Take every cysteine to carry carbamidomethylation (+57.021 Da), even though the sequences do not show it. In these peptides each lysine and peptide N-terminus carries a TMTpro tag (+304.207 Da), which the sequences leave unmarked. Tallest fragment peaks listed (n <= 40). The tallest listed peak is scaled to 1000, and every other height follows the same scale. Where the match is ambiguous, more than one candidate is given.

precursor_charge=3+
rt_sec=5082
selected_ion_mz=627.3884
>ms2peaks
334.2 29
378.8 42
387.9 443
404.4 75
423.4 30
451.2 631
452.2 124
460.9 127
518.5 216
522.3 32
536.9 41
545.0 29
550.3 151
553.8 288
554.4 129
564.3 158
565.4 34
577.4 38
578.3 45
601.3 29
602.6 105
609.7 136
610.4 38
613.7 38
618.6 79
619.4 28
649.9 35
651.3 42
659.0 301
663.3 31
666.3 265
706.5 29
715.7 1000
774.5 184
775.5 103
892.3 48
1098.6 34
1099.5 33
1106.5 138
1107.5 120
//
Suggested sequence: QFQVLDAPLLK
Conf.: secure, 99%
Also possible: none
Molecular formula: C76[13C]14H148N16[15N]4O22 | Theoretical neutral mass: 1879.1428 Da | Bond coverage: 6 of 10 | Protein match: Unconventional myosin-XVIIIb (MYO18B, Q8IUG5) | Location: 1272-1282 | Taxon: Homo sapiens | Order not fixed by the main ion series: Q1-L5
Matched peaks: 387.9 [y4++], 423.4 [y5++], 451.2 [y1], 452.2 [y1 isotope], 460.9 [b5++], 518.5 [b6++], 553.8 [b7++], 564.3 [y2], 565.4 [y2 isotope], 602.6 [b8++], 649.9 [b9-H2O++], 659.0 [b9++], 706.5 [b10-H2O++], 715.7 [b10++], 774.5 [y4], 775.5 [y4 isotope], 1106.5 [b7], 1107.5 [b7 isotope]

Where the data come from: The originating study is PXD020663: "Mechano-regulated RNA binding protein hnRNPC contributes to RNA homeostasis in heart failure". Source organism: Homo sapiens. enzyme=trypsin. These are CID spectra acquired on Orbitrap Fusion Lumos. Fragment m/z values are accurate only to about 0.5.